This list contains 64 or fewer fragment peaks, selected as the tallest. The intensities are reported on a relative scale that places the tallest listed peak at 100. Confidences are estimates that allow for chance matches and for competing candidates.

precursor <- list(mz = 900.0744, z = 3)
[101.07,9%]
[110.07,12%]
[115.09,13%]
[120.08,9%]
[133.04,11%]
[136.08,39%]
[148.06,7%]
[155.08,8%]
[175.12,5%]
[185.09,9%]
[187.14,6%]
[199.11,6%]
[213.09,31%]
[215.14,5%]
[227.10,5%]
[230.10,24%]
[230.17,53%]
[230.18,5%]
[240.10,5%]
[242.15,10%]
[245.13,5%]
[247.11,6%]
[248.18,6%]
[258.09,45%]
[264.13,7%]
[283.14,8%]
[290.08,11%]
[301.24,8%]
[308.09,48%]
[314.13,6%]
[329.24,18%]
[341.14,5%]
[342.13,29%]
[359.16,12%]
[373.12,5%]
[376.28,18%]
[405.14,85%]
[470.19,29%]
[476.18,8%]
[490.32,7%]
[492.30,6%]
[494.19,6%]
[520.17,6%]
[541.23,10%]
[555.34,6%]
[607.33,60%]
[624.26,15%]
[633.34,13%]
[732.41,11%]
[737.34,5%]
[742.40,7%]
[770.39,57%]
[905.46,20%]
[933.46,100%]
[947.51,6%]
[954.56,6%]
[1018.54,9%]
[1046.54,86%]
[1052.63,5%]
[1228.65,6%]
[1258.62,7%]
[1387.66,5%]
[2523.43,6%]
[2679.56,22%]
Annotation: 101.07 [Q immonium], 133.04 [C(cam) immonium], 136.08 [Y immonium], 148.06 [y1], 185.09 [int. PD-CO], 187.14 [int. TI-CO], 213.09 [int. PD], 215.14 [int. TI], 230.10 [int. PC[Carbamidomethyl]-CO], 230.17 [whole tag], 242.15 [int. IQ], 258.09 [int. PC[Carbamidomethyl]], 290.08 [y2-H2O], 301.24 [a1], 308.09 [y2], 329.24 [b1], 342.13 [int. PDE], 373.12 [int. DPC[Carbamidomethyl]], 405.14 [y3], 470.19 [int. PDEQ], 492.30 [b2], 494.19 [int. QYSD], 520.17 [y4], 541.23 [int. PDEQA], 607.33 [b3], 742.40 [a4], 770.39 [b4], 905.46 [a5], 933.46 [b5], 1018.54 [a6], 1046.54 [b6], 1258.62 [b8], 1387.66 [b9]
Peptide matches:
#1 [TMT6plex]-VYDYYLPDEQATIQYSDPC[Carbamidomethyl]E (prob. 0.99)
Calculated mass: 2697.1995 Da; Precursor error: +0.7 ppm; Share of listed intensity explained: 77%; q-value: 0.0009; Precursor neutral mass: 2697.201 Da; Order not fixed by the main ion series: P7-D8, Q10-S16

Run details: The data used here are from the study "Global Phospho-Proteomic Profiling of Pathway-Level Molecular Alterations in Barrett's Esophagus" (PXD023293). Species sampled: Homo sapiens. Sample conditions: material: esophageal biopsy; multiplexed: Barrett's esophagus, paired adjacent normal and non-Barrett's control biopsies. The enzyme used for digestion was trypsin. The experiment used Q Exactive HF-X as its mass spectrometer. Processing: isotope clusters collapsed and converted to charge 1; other peaks left as measured.